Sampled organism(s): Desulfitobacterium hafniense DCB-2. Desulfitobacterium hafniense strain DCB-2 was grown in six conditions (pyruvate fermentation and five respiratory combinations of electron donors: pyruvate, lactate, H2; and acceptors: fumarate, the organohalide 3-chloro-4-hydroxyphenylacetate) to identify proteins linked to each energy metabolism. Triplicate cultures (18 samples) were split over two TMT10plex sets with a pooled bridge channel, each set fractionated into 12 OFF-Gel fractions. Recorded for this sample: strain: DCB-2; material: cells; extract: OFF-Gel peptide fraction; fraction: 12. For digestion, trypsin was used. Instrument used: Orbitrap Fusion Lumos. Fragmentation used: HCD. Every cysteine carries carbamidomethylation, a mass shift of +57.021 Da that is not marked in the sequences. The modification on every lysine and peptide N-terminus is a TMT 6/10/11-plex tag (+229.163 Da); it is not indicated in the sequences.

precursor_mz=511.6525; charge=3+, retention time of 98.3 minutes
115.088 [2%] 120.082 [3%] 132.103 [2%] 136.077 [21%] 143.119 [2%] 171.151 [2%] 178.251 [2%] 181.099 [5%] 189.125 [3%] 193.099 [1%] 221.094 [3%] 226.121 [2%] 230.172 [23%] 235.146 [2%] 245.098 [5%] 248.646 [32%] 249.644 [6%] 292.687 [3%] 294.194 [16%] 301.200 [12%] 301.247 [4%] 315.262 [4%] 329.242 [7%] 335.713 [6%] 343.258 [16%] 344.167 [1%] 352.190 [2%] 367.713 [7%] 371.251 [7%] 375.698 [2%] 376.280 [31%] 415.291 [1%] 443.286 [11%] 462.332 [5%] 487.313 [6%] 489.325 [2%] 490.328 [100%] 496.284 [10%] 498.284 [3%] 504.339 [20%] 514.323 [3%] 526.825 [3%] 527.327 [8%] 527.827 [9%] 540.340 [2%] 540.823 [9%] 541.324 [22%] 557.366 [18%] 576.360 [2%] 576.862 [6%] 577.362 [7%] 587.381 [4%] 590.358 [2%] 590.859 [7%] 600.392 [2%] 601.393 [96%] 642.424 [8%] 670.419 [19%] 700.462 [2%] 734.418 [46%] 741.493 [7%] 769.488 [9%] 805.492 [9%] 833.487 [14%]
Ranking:
  LFPM[Oxidation]VVPQK | 0.99
Molecular formula: C67[13C]8H123N13[15N]2O16S | Cleavages seen: 8 of 8 | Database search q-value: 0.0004 | Protein match: UvrABC system protein C (uvrC, Q24WC0) | Location: 333-341 | Taxon: Desulfitobacterium hafniense | Measured neutral mass: 1531.936 Da
Ion assignments: 376.280: y1+ | 504.339: y2+ | 601.393: y3+ | 301.200: y3++ | 700.462: y4+ | 343.258: b1+ | 490.328: b2+ | 587.381: b3+ | 734.418: b4+ | 833.487: b5+ | 487.313: y2-NH3+ | 292.687: y3-NH3++ | 670.419: b4-CH4SO+ | 769.488: b5-CH4SO+ | 315.262: a1+ | 462.332: a2+ | 805.492: a5+ | 226.121: int. PQ | 245.098: int. PM[Oxidation] | 344.167: int. PM[Oxidation]V | 120.082: Imm-F | 230.172: cleaved tag